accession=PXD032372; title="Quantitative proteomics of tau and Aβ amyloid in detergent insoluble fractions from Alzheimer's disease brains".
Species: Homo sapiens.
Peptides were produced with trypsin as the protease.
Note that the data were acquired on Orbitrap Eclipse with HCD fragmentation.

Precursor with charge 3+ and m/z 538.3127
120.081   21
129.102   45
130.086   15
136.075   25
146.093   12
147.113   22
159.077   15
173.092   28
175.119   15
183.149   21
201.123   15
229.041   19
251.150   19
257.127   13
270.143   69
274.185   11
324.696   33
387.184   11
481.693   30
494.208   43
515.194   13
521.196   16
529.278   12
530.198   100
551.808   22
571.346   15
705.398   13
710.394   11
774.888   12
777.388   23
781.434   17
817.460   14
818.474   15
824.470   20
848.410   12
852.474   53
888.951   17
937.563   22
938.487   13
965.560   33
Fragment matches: 173.092: y2 +PG, 270.143: y3 +P, 324.696: y6²⁺ +HLK, 710.394: b7, 781.434: b8 +A, 852.474: b9 +A, 965.560: b10 +I, 551.808: b11²⁺ +H, 824.470: a9, 937.563: a10
Proposed sequence: LAARPNSAAIHLKPPG
Confidence: good
Chemical formula: C72H121N23O19
Matched intensity: 33%
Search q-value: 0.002
Organism: Homo sapiens
Peptide ends: one end was not made by the enzyme
Order taken from the database: L1-S7, L12-K13, P15-G16